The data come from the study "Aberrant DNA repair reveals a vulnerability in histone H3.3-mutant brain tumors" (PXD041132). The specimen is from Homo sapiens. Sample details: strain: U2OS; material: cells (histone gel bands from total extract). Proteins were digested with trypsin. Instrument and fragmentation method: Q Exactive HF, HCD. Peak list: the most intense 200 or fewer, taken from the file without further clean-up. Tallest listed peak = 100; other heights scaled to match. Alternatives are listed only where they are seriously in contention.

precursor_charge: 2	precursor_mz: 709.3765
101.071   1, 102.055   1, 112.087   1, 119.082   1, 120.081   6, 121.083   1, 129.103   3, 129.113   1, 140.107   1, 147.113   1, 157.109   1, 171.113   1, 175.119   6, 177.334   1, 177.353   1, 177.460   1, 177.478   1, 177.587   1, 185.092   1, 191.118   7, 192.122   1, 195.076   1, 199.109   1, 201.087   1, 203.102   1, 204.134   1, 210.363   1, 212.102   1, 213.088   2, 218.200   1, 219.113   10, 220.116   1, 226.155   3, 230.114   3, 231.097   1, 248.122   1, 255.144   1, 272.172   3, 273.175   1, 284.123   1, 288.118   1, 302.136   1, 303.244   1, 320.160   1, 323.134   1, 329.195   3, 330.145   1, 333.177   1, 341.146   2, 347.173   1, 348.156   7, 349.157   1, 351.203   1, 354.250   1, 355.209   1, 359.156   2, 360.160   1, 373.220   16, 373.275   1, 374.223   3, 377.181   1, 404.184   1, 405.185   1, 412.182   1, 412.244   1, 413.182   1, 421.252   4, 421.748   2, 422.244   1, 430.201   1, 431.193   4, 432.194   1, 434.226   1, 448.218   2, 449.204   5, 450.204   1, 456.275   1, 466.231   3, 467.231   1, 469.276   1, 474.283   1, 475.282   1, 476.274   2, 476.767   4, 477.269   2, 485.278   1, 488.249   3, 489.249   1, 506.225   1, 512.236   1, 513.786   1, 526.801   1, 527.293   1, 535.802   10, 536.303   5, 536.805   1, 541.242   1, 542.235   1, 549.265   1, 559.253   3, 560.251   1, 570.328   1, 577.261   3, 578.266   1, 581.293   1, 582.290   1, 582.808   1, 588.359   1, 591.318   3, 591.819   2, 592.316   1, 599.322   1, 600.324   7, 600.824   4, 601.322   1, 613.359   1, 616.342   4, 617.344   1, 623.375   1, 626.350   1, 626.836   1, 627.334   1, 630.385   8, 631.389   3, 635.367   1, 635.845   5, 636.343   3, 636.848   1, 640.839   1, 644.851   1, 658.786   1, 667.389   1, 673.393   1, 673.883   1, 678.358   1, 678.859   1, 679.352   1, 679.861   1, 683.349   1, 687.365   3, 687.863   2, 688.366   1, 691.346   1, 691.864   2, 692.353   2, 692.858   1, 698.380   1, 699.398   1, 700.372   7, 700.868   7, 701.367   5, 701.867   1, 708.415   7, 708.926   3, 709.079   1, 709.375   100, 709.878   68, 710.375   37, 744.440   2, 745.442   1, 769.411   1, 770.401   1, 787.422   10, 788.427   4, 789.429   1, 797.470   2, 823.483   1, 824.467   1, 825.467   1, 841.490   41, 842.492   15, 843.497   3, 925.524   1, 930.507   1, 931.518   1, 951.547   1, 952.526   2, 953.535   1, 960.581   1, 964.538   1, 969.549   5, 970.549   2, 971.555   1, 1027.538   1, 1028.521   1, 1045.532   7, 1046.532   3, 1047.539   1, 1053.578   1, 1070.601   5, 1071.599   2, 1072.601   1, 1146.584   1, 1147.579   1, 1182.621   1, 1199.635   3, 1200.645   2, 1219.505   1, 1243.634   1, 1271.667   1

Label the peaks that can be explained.
709.375 = prec²⁺, 709.878 = prec²⁺ isotope, 841.490 = y7, 710.375 = prec²⁺ 2nd isotope, 373.220 = y3, 842.492 = y7 isotope, 219.113 = b2, 535.802 = y9²⁺, 700.868 = prec-NH3²⁺, 600.324 = y10²⁺, 700.372 = prec-H2O²⁺, 348.156 = b3, 1045.532 = b9, 191.118 = a2, 120.081 = imm. F, 175.119 = y1, 635.845 = y11²⁺, 969.549 = y8, 449.204 = b4, 701.367 = prec-NH3²⁺ isotope, 1070.601 = y9, 536.303 = y9²⁺ isotope, 476.767 = y8-NH3²⁺, 616.342 = y5, 421.252 = y7²⁺, 431.193 = b4-H2O, 600.824 = y10²⁺ isotope, 488.249 = y4, 843.497 = y7 2nd isotope, 272.172 = y2, 636.343 = y11²⁺ isotope, 230.114 = int. TQ, 1199.635 = y10, 591.318 = y10-H2O²⁺, 1046.532 = b9 isotope, 559.253 = b5-H2O, 226.155 = int. PK, 577.261 = b5, 374.223 = y3 isotope, 1071.599 = y9 isotope, 744.440 = y6, 213.088 = int. ET-H2O, 970.549 = y8 isotope, 476.274 = y8-H2O²⁺, 477.269 = y8-NH3²⁺ isotope, 359.156 = int. ETQ, 341.146 = int. ETQ-H2O, 1200.645 = y10 isotope, 591.819 = y10-H2O²⁺ isotope, 952.526 = y8-NH3, 601.322 = y10²⁺ 2nd isotope, 824.467 = y7-NH3, 201.087 = int. AE, 220.116 = b2 isotope, 231.097 = int. ET, 636.848 = y11²⁺ 2nd isotope, 627.334 = y11-NH3²⁺, 617.344 = y5 isotope, 536.805 = y9²⁺ 2nd isotope, 302.136 = int. AET, 930.507 = b8, 284.123 = int. AET-H2O, 1047.539 = b9 2nd isotope, 469.276 = int. PKKD, 570.328 = int. PKKDT, 354.250 = int. PKK, 485.278 = y8²⁺, 560.251 = b5-H2O isotope, 101.071 = imm. Q, 349.157 = b3 isotope, 823.483 = y7-H2O, 450.204 = b4 isotope, 102.055 = imm. E, 951.547 = y8-H2O, 626.836 = y11-H2O²⁺, 578.266 = b5 isotope, 432.194 = b4-H2O isotope, 320.160 = a3, 549.265 = a5, 1146.584 = b10, 171.113 = int. TP-CO, 157.109 = y1-H2O, 330.145 = b3-H2O, 825.467 = y7-NH3 isotope, 701.867 = prec-NH3²⁺ 2nd isotope, 255.144 = y2-NH3, 1182.621 = y10-NH3, 212.102 = int. TQ-H2O, 592.316 = y10-H2O²⁺ 2nd isotope, 1072.601 = y9 2nd isotope, 355.209 = y3-H2O, 112.087 = imm. R-NH3, 527.293 = y9-NH3²⁺, 192.122 = a2 isotope, 129.113 = imm. R, 1243.634 = b11, 489.249 = y4 isotope, 360.160 = int. ETQ isotope, 931.518 = b8 isotope, 203.102 = int. ET-CO, 1147.579 = b10 isotope, 273.175 = y2 isotope, 1053.578 = y9-NH3, 745.442 = y6 isotope, 953.535 = y8-NH3 isotope, 199.109 = int. TP, 121.083 = imm. F isotope, 526.801 = y9-H2O²⁺, 971.555 = y8 2nd isotope, 412.244 = y7-H2O²⁺

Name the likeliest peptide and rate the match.
FAETQPKKDTPR
Match confidence: almost certain

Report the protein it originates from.
Elongation factor 1-gamma (EEF1G, P26641), residues 221 to 232.